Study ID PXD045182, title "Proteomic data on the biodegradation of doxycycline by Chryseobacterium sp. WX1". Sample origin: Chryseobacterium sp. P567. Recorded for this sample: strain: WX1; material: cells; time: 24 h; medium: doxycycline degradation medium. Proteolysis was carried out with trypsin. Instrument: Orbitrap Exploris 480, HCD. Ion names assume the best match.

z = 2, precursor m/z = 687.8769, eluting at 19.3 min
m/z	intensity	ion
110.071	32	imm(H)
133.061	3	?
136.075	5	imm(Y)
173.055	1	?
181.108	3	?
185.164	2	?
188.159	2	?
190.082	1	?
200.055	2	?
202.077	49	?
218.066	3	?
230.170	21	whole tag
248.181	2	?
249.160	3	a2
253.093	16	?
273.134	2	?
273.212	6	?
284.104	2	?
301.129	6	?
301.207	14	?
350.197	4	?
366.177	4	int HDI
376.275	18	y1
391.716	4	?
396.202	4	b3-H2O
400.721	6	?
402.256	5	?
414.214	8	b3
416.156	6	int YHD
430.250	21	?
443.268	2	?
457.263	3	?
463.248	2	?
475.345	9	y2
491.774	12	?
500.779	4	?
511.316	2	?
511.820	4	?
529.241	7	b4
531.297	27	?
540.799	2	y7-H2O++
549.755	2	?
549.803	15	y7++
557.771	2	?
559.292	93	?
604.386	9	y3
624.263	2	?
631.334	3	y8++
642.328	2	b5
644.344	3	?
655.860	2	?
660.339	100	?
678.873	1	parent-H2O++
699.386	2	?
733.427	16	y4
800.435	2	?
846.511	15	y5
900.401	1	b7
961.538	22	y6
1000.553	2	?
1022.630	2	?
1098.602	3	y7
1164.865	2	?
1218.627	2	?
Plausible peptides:
  IYHDIEEVK[TMT6plex] [0.99]
Modified residues: a TMT 6/10/11-plex tag on K9; Monoisotopic mass: 1373.7394 Da; Intensity explained: 33%; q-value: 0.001; Stretches of unproven order: none